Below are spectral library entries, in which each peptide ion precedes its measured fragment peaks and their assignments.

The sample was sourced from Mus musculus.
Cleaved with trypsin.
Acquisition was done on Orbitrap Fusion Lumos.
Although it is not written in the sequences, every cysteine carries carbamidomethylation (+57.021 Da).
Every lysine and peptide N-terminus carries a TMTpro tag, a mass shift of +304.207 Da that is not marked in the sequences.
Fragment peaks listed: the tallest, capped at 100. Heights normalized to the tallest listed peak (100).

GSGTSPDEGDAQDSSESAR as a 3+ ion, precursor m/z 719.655
112.087	2	imm. R-NH3
115.086	3	?
116.070	2	?
141.065	2	internal GT-H2O
157.061	2	?
157.097	3	internal SP-CO
158.092	7	y1-NH3
159.076	8	internal GT
167.081	4	internal SP-H2O
169.060	4	internal EG-H2O
171.076	6	?
175.118	30	y1
181.060	3	?
183.076	2	?
185.091	18	internal SP
187.071	3	internal EG
198.087	5	?
199.071	7	internal SE-H2O
200.102	7	internal AQ
213.086	61	internal PD
217.081	8	internal SE
226.082	3	?
227.065	4	internal DE-H2O
229.128	3	y2-NH3
230.170	12	?
244.092	6	internal QD
245.076	10	internal DE
246.155	8	y2
284.087	7	internal DEG-H2O
295.166	5	?
300.118	9	internal SPD
302.097	10	internal DEG
305.213	7	intact tag
314.130	8	?
316.160	9	y3-NH3
324.685	5	?
333.187	31	y3
338.682	5	?
342.129	22	internal PDE
355.123	6	?
362.235	17	b1
373.134	4	internal EGDA
381.139	4	?
399.150	8	internal PDEG
401.129	4	?
421.271	5	a2
431.188	6	y8-H2O^2
435.716	3	?
442.156	5	?
442.192	3	?
449.267	19	b2
451.319	5	?
456.220	3	?
462.229	10	y4
494.153	2	?
496.166	8	?
506.288	36	b3
514.176	27	internal PDEGD
525.192	3	?
531.251	3	y5-H2O
532.233	2	y5-NH3
538.350	9	?
549.261	22	y5
563.309	13	?
563.342	3	?
579.341	18	a4
589.325	31	b4-H2O
607.335	67	b4
618.284	11	y6-H2O
622.347	4	?
632.330	3	?
636.293	91	y6
648.360	4	?
650.340	7	?
658.346	10	?
664.357	2	?
666.372	38	a5
676.356	41	b5-H2O
687.910	5	?
694.367	100	b5
733.310	5	y7-H2O
751.319	74	y7
764.445	24	?
861.366	9	y8-H2O
862.352	23	y8-NH3
879.377	44	y8
906.446	25	b7
915.377	5	?
932.401	5	y9-H2O
950.413	68	y9
1048.418	5	y10-NH3
1065.439	17	y10
1104.443	9	y11-H2O
1122.461	41	y11
1207.532	11	b10
1216.483	3	?
1233.489	10	y12-H2O
1251.503	16	y12
1349.523	3	?
1366.530	12	y13
Reliability: 99%

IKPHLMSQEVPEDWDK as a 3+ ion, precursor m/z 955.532
115.531	3	?
136.075	4	?
138.184	3	?
150.276	4	?
155.351	4	?
156.630	4	?
158.070	3	?
158.402	3	?
163.139	4	?
181.587	8	?
193.544	5	?
199.071	5	?
199.107	12	internal PE-CO
212.191	4	?
213.049	4	?
215.534	4	?
219.012	5	?
220.120	4	?
226.731	4	?
227.101	4	internal PE
230.170	32	?
231.362	4	?
232.177	4	?
235.118	22	internal PH
235.991	4	?
241.888	4	?
251.149	5	internal HL
305.213	40	intact tag
307.134	4	?
323.224	6	?
342.129	14	internal PED
348.201	4	internal PHL
364.179	6	?
388.287	30	?
390.303	14	a1
404.282	6	?
412.452	4	?
418.298	32	b1
425.803	16	b2^2
427.782	5	?
451.319	53	y1
481.376	5	?
505.329	6	?
530.361	10	internal KP
547.276	6	y6^2
565.269	6	?
566.345	27	y2
602.594	4	?
643.236	6	internal PEDWD
694.474	7	?
694.941	9	?
696.485	9	?
699.430	6	b7-H2O^2
700.432	8	?
708.439	5	b7^2
716.953	7	?
752.424	32	y3
758.972	6	?
772.466	13	b8^2
782.249	5	?
823.374	8	?
823.491	9	?
825.382	7	?
850.599	32	b2
864.387	6	?
867.450	19	y4
887.018	6	?
929.588	9	?
1015.677	6	?
1056.715	31	a4
1072.554	5	?
1084.710	100	b4
1093.546	96	y6
1169.798	20	a5
1197.794	33	b5
1256.699	6	?
1328.833	27	b6
1356.238	5	?
1384.776	5	?
1390.817	6	?
1424.481	5	?
1517.834	6	?
1525.914	14	b8-H2O
1646.913	6	?
1655.403	5	?
1672.966	59	b9
Reliability: 99%

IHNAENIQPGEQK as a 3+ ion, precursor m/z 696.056
110.071	15	imm. H
110.290	2	?
113.037	2	?
113.102	2	?
113.470	2	?
114.699	2	?
121.376	2	?
121.767	1	?
122.513	2	?
135.788	2	?
136.075	4	?
143.117	2	?
155.081	9	internal PG
158.092	4	internal NA-CO
158.846	2	?
171.112	4	?
173.150	3	?
175.118	4	?
185.164	7	?
186.086	4	internal NA
187.071	3	internal GE
188.258	2	?
193.222	3	?
200.139	5	?
209.091	6	?
212.455	2	?
213.159	12	?
230.169	26	?
232.176	6	?
240.098	3	?
240.923	3	?
241.081	3	?
248.193	3	?
250.200	3	?
252.108	4	internal HN
264.184	5	?
284.196	13	?
298.103	4	?
305.213	38	intact tag
315.129	7	internal NAE
320.205	11	?
321.208	21	?
323.145	3	internal HNA
323.170	5	?
337.194	3	?
356.723	4	?
388.287	12	?
390.302	13	a1
412.181	3	internal QPGE
412.732	4	?
418.297	55	b1
426.292	31	?
426.729	5	b5-NH3^2
433.272	10	?
440.281	9	?
451.319	54	y1
468.276	16	?
472.299	6	?
478.265	6	?
483.296	21	?
484.297	31	?
501.306	15	?
501.331	3	?
502.308	25	?
540.343	4	?
549.204	4	?
555.356	71	b2
562.351	13	y2-NH3
566.229	6	?
567.346	9	?
579.377	29	y2
650.413	10	?
668.394	4	?
669.398	100	b3
678.387	36	?
708.419	4	y3
733.450	8	?
734.453	18	?
740.435	50	b4
765.440	22	y4
841.484	14	a5
862.492	54	y5
869.477	52	b5
966.493	13	b6-NH3
973.526	5	y6-NH3
983.519	85	b6
1009.564	6	?
1096.605	15	b7
1197.647	4	?
1236.626	5	?
1354.622	3	?
1489.474	4	?
1625.867	4	?
1680.713	3	?
1762.809	4	?
1776.977	3	?
1931.101	9	?
Reliability: 99%

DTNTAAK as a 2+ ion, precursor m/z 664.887
110.071	11	?
115.086	1	?
136.075	4	?
166.061	1	?
173.149	3	?
175.118	5	?
178.166	2	?
181.587	3	?
198.087	1	?
212.159	1	?
216.097	2	?
222.156	1	?
223.107	3	?
230.170	35	?
232.176	8	?
237.134	1	?
248.193	2	?
269.124	1	?
293.193	2	?
296.203	1	?
297.201	2	?
305.214	16	intact tag
317.145	1	internal TNT
322.240	4	?
323.224	5	?
348.256	2	?
376.250	2	?
388.287	8	?
400.229	3	?
406.261	1	?
419.257	4	?
420.240	27	b1
422.869	1	?
447.542	1	?
449.267	2	?
451.319	34	y1
477.262	1	?
493.295	2	a2
508.340	1	?
514.715	1	?
520.303	3	?
521.288	6	b2
522.356	17	y2
538.315	2	?
546.226	1	?
548.299	6	?
552.366	5	?
591.340	1	?
593.393	12	y3
600.845	3	?
605.322	1	?
607.336	4	a3
617.324	1	b3-H2O
619.336	6	?
623.403	3	?
635.331	14	b3
655.878	2	prec-H2O^2
656.372	2	prec-NH3^2
676.429	2	y4-H2O
688.305	2	?
692.352	4	?
692.390	2	?
694.441	7	y4
706.368	4	?
708.383	7	a4
710.435	3	?
718.367	5	b4-H2O
736.378	19	b4
749.408	3	?
759.396	2	?
777.404	2	?
779.419	6	a5
781.477	1	?
789.403	7	b5-H2O
791.459	2	y5-NH3
807.415	17	b5
808.483	4	y5
834.421	2	?
850.456	2	a6
860.442	3	b6-H2O
878.451	15	b6
892.502	1	y6-NH3
895.478	2	?
896.462	4	?
909.529	7	y6
910.517	1	?
990.504	1	?
1007.530	2	?
1024.556	6	?
1045.566	2	?
1077.532	3	?
1099.601	5	?
1143.616	2	?
1151.603	2	?
1155.621	19	?
1173.644	100	?
Reliability: 99%

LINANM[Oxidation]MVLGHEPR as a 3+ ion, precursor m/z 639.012
110.071	18	imm. H
120.080	8	?
136.075	5	?
152.082	2	?
158.092	5	y1-NH3
173.149	2	?
175.119	17	y1
183.112	2	?
186.087	2	?
195.087	3	?
197.128	2	?
199.071	8	?
201.123	2	?
212.103	2	?
213.086	2	?
215.138	2	?
217.081	5	?
224.123	2	?
228.134	2	?
230.113	2	?
230.170	15	?
232.176	2	?
240.097	3	?
241.081	3	?
243.134	2	?
255.144	2	y2-NH3
258.108	2	?
272.171	21	y2
284.160	3	?
294.144	2	?
305.214	16	intact tag
308.171	2	internal LGH
312.155	2	?
317.177	7	?
321.209	5	?
323.224	11	?
324.130	4	internal GHE
344.144	3	?
345.223	3	?
376.251	2	?
381.176	6	?
388.287	5	?
390.303	5	a1
399.186	2	?
406.261	2	?
418.298	20	b1
420.240	2	?
433.272	2	?
434.256	4	?
451.319	25	?
477.298	3	?
480.268	2	?
503.291	2	?
508.340	24	?
531.381	11	b2
532.340	2	?
535.304	6	?
538.272	4	y4
549.283	3	?
552.367	2	?
564.402	11	?
583.233	3	?
590.381	4	?
595.293	13	y5
617.429	2	a3
619.372	2	?
637.382	8	?
645.398	2	?
645.423	14	b3
662.366	6	?
677.486	2	?
683.376	4	?
688.466	2	a4
689.451	2	?
708.376	16	y6
716.460	11	b4
729.459	3	?
750.466	3	?
775.450	2	?
793.348	2	?
807.444	11	y7
810.429	3	?
811.431	7	?
830.501	7	b5
858.501	13	?
862.476	2	?
876.498	2	?
896.516	2	?
910.496	3	?
913.540	6	b6-CH4SO
938.483	8	y8
951.555	2	?
973.528	2	?
977.538	8	b6
1021.520	3	y9-CH4SO
1048.569	3	?
1104.589	17	?
1121.610	100	?
1148.603	7	?
1250.676	6	?
Reliability: 99%